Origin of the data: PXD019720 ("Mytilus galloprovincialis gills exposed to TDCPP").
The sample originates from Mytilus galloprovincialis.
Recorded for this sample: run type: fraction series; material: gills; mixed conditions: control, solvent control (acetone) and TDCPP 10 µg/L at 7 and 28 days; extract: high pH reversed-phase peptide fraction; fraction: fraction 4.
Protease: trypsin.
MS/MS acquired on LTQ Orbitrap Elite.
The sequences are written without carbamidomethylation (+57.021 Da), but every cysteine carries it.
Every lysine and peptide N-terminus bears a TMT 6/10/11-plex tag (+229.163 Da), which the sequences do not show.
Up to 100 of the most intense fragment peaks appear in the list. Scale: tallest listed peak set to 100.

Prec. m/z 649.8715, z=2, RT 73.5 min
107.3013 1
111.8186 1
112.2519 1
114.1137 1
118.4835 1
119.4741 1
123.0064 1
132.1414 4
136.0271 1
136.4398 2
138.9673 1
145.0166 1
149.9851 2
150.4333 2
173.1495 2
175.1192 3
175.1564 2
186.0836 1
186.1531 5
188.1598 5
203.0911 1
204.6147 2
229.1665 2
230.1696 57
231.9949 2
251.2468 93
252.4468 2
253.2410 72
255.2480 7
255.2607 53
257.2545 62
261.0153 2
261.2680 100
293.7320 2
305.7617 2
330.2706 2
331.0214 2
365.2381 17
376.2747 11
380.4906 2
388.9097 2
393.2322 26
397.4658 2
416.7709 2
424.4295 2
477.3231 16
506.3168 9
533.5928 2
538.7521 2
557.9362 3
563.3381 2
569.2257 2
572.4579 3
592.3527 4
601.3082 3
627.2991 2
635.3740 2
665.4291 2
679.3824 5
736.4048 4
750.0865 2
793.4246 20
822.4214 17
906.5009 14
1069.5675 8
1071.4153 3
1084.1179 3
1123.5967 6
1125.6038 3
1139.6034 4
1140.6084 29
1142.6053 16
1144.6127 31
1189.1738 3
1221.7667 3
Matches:
1. YIGGSDTK [firm]
Modified residues: only the fixed ones
Formula: C52[13C]8H97N11[15N]2O18
Theoretical neutral mass: 1297.7284 Da
Mass error: +0.1 ppm
Backbone bonds with an ion: 7 of 7
Marked peaks:
* 230.1696 = intact tag
* 365.2381 = a1
* 376.2747 = y1
* 393.2322 = b1
* 477.3231 = y2
* 506.3168 = b2
* 563.3381 = b3
* 592.3527 = y3
* 679.3824 = y4
* 736.4048 = y5
* 793.4246 = y6
* 822.4214 = b6
* 906.5009 = y7